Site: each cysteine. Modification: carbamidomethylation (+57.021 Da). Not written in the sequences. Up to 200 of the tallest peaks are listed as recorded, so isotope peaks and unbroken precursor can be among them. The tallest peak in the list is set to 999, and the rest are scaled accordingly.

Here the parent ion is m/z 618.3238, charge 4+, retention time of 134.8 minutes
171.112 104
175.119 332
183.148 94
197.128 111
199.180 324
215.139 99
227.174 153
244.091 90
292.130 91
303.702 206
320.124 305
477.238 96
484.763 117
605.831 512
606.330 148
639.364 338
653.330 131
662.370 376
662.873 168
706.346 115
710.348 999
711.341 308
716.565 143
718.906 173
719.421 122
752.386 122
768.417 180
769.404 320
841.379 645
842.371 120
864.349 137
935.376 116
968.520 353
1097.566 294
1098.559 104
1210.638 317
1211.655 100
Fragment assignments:
175.119: y1 +R
639.364: y5
768.417: y6 +E
968.520: y8 +SL
484.763: y8^2
1097.566: y9 +E
1210.638: y10 +L
605.831: y10^2
662.370: y11^2 +I
718.906: y12^2 +L
320.124: b3 +N(deam)GF
864.349: b9
935.376: b10 +A
292.130: a3
171.112: AV internal
199.180: LI-CO internal
227.174: LI internal
244.091: GEG internal
606.330: y10^2 isotope
662.873: y11^2 isotope
Leading candidate: N(deam)GFVMGEGAAVLILESLEHAQKR
Confidence: fairly confident
Other possibilities: none close
Mods: deamidation on N1 | Elemental formula: C108H176N30O34S | Calculated monoisotopic mass: 2469.2686 Da | Mass error: -1.0 ppm | Share of listed intensity explained: 55% | Bond coverage: 11 of 22 | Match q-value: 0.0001 | Protein's organism: Streptococcus mutans

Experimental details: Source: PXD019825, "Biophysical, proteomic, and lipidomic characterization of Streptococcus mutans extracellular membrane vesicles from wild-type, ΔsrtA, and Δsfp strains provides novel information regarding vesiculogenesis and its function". Derived from Streptococcus mutans serotype C. Recorded for this sample: material: cytoplasmic membrane; medium: Terleckyj defined medium; genotype: srtA deletion. For digestion, trypsin was used. Data were collected on Q Exactive HF.